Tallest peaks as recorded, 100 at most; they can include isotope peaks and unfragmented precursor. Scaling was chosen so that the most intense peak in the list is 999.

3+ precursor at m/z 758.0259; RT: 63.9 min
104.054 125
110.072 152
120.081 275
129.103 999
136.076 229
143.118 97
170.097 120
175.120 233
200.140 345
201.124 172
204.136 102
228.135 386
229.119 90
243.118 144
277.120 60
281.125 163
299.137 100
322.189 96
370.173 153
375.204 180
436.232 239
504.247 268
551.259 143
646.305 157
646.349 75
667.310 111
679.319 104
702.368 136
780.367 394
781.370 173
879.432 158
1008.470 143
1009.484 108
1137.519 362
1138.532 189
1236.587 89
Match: (+57.02)-VAFEYPSNAVEEVTQDNFR
Confidence in the match: 0.70
Measured neutral mass: 2271.056 Da
Annotated peaks: 120.081 immonium F, 129.103 a1, 136.076 immonium Y, 175.120 y1, 200.140 a2, 201.124 VT internal, 228.135 b2, 229.119 VE internal, 277.120 FE internal, 281.125 PSN-H2O internal, 299.137 PSN internal, 322.189 y2, 370.173 PSNA internal, 375.204 b3, 436.232 y3, 504.247 b4, 551.259 y4, 667.310 b5, 679.319 y5, 780.367 y6, 781.370 y6 isotope, 879.432 y7, 1008.470 y8, 1137.519 y9, 1138.532 y9 isotope, 1236.587 y10

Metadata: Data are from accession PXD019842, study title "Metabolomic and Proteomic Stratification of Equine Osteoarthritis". The sample comes from Equus caballus. Experimental condition: material: synovial fluid; extract: ProteoMiner depleted. Enzyme used for proteolysis: trypsin. Instrument = Q Exactive.